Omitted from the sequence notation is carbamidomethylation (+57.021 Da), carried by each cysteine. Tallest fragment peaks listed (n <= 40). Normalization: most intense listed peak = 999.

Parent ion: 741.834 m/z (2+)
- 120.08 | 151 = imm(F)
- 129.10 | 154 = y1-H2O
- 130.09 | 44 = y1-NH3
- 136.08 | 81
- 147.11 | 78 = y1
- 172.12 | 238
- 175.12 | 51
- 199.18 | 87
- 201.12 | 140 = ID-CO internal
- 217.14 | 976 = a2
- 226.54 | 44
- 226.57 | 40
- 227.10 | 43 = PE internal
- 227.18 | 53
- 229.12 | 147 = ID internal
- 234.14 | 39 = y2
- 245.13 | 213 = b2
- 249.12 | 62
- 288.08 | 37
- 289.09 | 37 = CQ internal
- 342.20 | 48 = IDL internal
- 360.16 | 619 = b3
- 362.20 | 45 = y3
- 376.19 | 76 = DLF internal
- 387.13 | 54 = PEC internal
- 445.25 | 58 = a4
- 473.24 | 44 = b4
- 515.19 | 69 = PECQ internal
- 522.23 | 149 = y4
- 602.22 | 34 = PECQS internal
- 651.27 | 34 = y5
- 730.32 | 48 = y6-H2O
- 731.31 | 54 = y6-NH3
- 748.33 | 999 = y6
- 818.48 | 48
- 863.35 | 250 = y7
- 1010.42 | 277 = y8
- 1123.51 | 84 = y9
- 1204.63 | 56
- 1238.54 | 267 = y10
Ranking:
#1 MIDLFDPECQSK (confidence 0.99)
PTMs: only the fixed ones | Elemental formula: C63H99N15O22S2 | Monoisotopic mass: 1481.6531 Da | Share of listed intensity explained: 87% | Bonds covered: 10 of 11 | Measured neutral mass: 1481.653 Da

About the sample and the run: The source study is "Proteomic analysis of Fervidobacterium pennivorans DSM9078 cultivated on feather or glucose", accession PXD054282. Sample from Fervidobacterium pennivorans DSM 9078. Experimental condition: strain: DSM 9078; genome: CP003260. Protein cleavage by trypsin. Spectrometer: Orbitrap Exploris 480.